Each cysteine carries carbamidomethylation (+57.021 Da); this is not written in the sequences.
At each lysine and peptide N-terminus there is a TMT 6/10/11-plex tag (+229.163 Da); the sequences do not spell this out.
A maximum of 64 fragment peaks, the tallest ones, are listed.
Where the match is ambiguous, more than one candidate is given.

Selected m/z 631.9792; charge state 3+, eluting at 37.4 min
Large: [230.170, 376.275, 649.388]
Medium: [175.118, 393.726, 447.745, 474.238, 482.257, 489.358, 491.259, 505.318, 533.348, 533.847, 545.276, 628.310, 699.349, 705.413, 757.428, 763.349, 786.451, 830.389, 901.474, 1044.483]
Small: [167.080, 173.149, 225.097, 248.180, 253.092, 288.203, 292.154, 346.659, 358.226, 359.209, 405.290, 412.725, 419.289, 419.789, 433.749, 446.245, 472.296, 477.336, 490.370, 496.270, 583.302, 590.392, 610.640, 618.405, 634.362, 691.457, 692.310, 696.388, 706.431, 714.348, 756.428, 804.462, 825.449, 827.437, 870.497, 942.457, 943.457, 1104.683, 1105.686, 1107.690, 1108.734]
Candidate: EDAM(ox)AMVDHCLK
Chance of being right: 0.99
Close rivals: none found
Modifications: oxidation on M4; Molecular formula: C73[13C]8H134N18[15N]2O25S3; Precursor mass error: -2.2 ppm; From protein: Matrin-3 (MATR3, P43243); Position in protein: 543-554; Precursor neutral mass: 1892.916 Da; Order not fixed by the main ion series: M6-V7
Ion assignments: 230.170: tag ion, 359.209: b1, 376.275: y1, 393.726: y4 2+, 446.245: a2, 474.238: b2, 489.358: y2, 545.276: b3, 628.310: b4-CH4SO, 649.388: y3, 692.310: b4, 699.349: b5-CH4SO, 763.349: b5, 786.451: y4, 830.389: b6-CH4SO, 901.474: y5, 1044.483: b8-CH4SO

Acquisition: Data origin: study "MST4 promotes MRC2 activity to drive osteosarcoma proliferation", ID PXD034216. Biological source: Homo sapiens. Recorded for this sample: strain: SaOS-2; material: osteosarcoma cells; tmt mix: MST4 overexpression and empty vector control, three replicates each. The proteins underwent trypsin digestion. Spectra were acquired by HCD fragmentation; the instrument was Orbitrap Fusion.